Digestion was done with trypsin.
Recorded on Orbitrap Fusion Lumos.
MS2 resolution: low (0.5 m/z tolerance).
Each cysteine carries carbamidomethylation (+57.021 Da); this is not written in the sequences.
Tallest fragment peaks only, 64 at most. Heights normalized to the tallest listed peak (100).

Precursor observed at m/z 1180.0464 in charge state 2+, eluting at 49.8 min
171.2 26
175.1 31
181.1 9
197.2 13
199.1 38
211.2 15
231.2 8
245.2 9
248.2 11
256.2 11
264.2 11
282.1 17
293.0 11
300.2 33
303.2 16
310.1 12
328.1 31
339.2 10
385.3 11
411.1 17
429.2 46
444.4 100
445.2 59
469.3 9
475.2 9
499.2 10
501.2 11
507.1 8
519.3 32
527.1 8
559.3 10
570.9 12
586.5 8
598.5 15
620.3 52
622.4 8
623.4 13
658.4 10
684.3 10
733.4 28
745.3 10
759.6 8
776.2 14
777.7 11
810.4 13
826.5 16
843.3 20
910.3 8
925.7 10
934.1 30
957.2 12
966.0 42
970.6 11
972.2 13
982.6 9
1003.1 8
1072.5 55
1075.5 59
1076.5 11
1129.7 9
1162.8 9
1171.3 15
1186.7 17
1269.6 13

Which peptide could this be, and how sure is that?
TPTEPSAGGEVM(ox)NPNQLTSEQR
Confidence: 0.99

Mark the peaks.
* 171.2 = a2
* 175.1 = y1
* 181.1 = b2-18
* 199.1 = b2
* 282.1 = b3-18
* 300.2 = b3
* 303.2 = y2
* 411.1 = b4-18
* 429.2 = b4
* 501.2 = y4-18
* 519.3 = y4
* 620.3 = y5
* 684.3 = b7
* 733.4 = y6
* 966.0 = y18^2
* 1072.5 = y9
* 1129.7 = y21^2
* 1171.3 = precursor-18^2
* 1186.7 = y10
* 1269.6 = b13-18

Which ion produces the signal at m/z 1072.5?
It is y9 at m/z 1072.5: the last 9 residues (PNQLTSEQR), charge 1+.

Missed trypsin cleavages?
No site was missed.